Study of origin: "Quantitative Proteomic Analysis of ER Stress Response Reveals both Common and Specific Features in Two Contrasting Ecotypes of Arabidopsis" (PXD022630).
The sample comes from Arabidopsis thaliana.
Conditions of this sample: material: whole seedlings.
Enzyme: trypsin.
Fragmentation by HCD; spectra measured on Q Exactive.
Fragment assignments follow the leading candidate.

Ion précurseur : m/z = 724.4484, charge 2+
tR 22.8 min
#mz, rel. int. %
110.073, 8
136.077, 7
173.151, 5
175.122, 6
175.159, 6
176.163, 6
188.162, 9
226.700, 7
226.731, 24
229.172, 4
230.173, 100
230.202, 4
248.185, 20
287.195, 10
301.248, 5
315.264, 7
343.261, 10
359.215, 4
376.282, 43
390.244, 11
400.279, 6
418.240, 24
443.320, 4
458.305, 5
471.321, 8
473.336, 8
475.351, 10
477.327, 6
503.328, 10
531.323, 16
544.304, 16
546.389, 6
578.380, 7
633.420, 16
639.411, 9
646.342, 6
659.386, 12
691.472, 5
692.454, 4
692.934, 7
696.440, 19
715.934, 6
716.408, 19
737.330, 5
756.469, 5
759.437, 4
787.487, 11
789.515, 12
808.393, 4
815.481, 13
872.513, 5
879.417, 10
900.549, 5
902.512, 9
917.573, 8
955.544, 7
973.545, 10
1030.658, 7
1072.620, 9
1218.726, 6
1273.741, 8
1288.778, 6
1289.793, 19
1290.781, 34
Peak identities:
- y(1) +K(tmt), 376.282
- y(2) +V, 475.351
- y(3) +A, 546.389
- y(4) +S, 633.420
- y(6) +GV, 789.515
- y(7) +Q, 917.573
- y(8) +I, 1030.658
- b(1) +(tmt)-G, 287.195
- b(2) +M, 418.240
- b(3) +I, 531.323
- b(4) +Q, 659.386
- b(5) +G, 716.408
- b(6) +V, 815.481
- b(7) +S, 902.512
- b(8) +A, 973.545
- b(9) +V, 1072.620
- y(7)-NH3, 900.549
- b(8)-H2O, 955.544
- a(2), 390.244
- a(3), 503.328
- a(6), 787.487
- prec-NH3++, 715.934
- cleaved tag, 230.173
Call: (tmt)-GMIQGVSAVK(tmt) [confident, 99%]
Elemental formula: C58[13C]8H116N14[15N]2O17S
Monoisotopic mass: 1446.8634 Da
Share of listed intensity explained: 51%
Precursor neutral mass: 1446.882 Da
Order not shown by the fragments: none